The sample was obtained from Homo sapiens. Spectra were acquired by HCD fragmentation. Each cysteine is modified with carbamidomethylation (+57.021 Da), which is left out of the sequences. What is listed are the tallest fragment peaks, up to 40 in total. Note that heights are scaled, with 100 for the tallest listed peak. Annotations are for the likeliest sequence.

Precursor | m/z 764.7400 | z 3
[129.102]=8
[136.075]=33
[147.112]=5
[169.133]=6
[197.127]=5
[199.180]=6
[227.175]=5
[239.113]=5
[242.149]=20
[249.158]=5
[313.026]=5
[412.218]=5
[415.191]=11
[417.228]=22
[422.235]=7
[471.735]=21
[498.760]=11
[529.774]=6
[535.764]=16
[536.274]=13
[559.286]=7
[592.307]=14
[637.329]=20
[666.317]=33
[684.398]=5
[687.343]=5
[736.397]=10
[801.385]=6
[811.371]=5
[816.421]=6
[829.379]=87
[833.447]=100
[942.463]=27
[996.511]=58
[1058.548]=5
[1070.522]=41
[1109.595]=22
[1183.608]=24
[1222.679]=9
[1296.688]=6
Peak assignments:
147.112,y(1)
422.235,y(3)
637.329,y(5)
736.397,y(6)
833.447,y(7)
417.228,y(7)^2+
996.511,y(8)
498.760,y(8)^2+
1109.595,y(9)
1222.679,y(10)
239.113,b(2)
666.317,b(7)
829.379,b(8)
415.191,b(8)^2+
942.463,b(9)
471.735,b(9)^2+
1070.522,b(10)
535.764,b(10)^2+
1183.608,b(11)
592.307,b(11)^2+
1296.688,b(12)
129.102,y(1)-H2O
816.421,y(7)-NH3
811.371,b(8)-H2O
801.385,a(8)
169.133,int(PV-CO)
197.127,int(PV)
199.180,int(LI-CO)
227.175,int(LI)
242.149,int(IQ)
412.218,int(PVTN)
559.286,int(PVTNF)
687.343,int(PVTNFQ)
136.075,imm. Y
Assignment: THGIDAAYIQLIYPVTNFQK
Estimated probability: 99%
Competing matches: n/a
Modifications: none; Formula: C107H162N26O30; Theoretical neutral mass: 2291.1950 Da; Mass error: +1.4 ppm; Intensity explained: 94%; Backbone bonds with an ion: 12 of 19; Observed mass: 2291.198 Da; Order taken from the database: T1-H2, G3-A7, T16-N17, F18-Q19